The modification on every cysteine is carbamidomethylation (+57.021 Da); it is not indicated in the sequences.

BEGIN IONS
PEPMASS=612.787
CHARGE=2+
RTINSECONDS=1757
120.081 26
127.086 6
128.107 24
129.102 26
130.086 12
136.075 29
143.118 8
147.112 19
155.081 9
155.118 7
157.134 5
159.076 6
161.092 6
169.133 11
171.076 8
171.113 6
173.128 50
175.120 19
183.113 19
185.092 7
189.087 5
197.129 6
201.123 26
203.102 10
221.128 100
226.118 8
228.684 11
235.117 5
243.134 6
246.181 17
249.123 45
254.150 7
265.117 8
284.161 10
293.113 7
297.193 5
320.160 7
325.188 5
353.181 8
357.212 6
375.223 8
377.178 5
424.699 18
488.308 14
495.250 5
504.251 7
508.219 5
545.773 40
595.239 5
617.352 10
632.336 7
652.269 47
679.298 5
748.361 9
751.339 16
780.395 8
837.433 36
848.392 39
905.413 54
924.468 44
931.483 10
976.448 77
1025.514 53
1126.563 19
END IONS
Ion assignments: 175.120 y(1) +R, 508.219 y(4) +M(ox)AD, 652.269 y(6) +GS, 751.339 y(7) +V, 848.392 y(8) +P, 424.699 y(8)++, 905.413 y(9) +G, 976.448 y(10) +A, 249.123 b(2) +TF, 320.160 b(3) +A, 377.178 b(4) +G, 221.128 a(2), 127.086 internal-GP-CO, 155.081 internal-GP, 169.133 internal-PV-CO, 197.129 internal-PV, 226.118 internal-AGP, 254.150 internal-GPV, 325.188 internal-AGPV, 120.081 F immonium
Ranking:
1. TFAGPVGSM(ox)ADR (99%)
Modified residues: oxidation on M9; Share of listed intensity explained: 45%; Cleavages seen: 7 of 11; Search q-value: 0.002

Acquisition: Peptides were produced with trypsin as the protease. The measurements used Q Exactive HF as the mass spectrometer and HCD for fragmentation.